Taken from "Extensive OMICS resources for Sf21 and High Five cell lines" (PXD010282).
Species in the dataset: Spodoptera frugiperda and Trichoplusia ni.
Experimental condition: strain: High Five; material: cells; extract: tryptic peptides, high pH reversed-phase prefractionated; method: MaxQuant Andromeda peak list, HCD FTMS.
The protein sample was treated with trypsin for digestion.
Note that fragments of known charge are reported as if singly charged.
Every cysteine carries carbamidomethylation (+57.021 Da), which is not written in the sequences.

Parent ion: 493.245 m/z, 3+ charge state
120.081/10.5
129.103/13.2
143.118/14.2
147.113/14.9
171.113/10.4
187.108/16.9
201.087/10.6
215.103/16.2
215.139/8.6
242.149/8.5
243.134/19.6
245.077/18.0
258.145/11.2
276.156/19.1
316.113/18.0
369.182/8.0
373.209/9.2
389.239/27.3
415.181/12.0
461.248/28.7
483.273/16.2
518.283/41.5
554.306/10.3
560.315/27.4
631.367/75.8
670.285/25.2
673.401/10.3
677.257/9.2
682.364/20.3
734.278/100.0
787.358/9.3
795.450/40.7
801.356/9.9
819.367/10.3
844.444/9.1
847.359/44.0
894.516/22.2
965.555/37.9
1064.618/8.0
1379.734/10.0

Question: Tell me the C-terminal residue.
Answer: Residue: lysine (K).

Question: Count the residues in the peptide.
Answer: A total of 12 residues.

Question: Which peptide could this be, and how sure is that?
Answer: M(ox)REEN(deam)GIIEIEK
Certainty: highly likely, 95%
Close rivals: none

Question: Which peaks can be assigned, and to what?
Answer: 147.113 -> y1, 276.156 -> y2, 389.239 -> y3, 518.283 -> y4, 631.367 -> y5, 677.257 -> b5, 734.278 -> b6, 847.359 -> b7, 129.103 -> y1-H2O, 258.145 -> y2-H2O, 819.367 -> a7, 143.118 -> internal GI-CO, 171.113 -> internal GI, 215.139 -> internal IE-CO, 243.134 -> internal IE, 245.077 -> internal EN(deam), 415.181 -> internal EN(deam)GI

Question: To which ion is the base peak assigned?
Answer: m/z 734.278 corresponds to b6, i.e. the first 6 residues (MREENG), charge 1+.